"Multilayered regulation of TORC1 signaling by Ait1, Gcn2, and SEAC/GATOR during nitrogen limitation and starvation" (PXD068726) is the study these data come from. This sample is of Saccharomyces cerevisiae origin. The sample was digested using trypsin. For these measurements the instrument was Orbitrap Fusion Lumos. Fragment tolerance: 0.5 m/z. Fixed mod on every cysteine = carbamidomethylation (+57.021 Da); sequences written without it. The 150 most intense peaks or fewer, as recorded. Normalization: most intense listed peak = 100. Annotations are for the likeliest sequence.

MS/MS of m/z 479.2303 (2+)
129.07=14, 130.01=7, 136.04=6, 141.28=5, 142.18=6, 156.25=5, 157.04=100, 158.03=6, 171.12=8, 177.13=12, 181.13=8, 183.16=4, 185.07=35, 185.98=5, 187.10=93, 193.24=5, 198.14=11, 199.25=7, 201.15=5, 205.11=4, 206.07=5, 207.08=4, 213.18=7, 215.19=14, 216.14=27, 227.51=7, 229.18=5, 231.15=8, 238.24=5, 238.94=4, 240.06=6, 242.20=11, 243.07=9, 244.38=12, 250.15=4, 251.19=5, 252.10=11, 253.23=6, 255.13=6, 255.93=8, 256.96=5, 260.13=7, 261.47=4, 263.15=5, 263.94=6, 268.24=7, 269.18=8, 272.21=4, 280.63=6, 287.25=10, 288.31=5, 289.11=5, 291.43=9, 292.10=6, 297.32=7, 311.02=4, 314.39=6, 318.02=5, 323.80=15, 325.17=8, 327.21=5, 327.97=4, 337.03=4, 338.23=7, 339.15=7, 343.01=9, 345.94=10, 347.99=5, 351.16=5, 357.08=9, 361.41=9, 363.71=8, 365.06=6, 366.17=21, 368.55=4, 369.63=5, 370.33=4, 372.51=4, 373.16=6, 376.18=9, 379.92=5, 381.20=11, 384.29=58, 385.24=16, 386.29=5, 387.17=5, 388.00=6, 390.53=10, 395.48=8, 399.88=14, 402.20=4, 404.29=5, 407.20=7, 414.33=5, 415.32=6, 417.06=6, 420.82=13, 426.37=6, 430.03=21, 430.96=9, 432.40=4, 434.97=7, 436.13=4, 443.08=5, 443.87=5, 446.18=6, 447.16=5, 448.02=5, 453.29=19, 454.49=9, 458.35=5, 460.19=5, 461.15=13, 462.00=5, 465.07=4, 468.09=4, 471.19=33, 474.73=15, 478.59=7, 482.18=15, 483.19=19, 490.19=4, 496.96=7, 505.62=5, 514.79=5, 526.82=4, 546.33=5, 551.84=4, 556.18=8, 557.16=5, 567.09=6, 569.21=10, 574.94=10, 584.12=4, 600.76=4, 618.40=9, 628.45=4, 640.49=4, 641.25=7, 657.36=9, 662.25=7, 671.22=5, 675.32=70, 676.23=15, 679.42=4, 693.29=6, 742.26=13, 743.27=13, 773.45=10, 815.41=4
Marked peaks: y4+ = 482.18; y5+ +S = 569.21; y7+ +GF = 773.45; b2+ +AL = 185.07; b3+ +G = 242.20; y1-H2O+ = 129.07; y2-H3PO4+ = 216.14; y3-H3PO4+ = 287.25; y4-H3PO4+ = 384.29; y5-H3PO4+ = 471.19; y6-H3PO4+ = 618.40; y7-H3PO4+ = 675.32; a2+ = 157.04; y7-H3PO4+ M+1 = 676.23
Candidate peptides:
- ALGFSPAS(+79.97)K (95%)
Calculated mass: 956.4368 Da; Error: +9.6 ppm; Bond coverage: 4 of 8; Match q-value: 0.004; Protein match: GTPase-activating protein BEM3 (BEM3, P32873); Protein positions: 320-328; Protein's organism: Saccharomyces cerevisiae; Order not shown by the fragments: A1-L2, P6-K9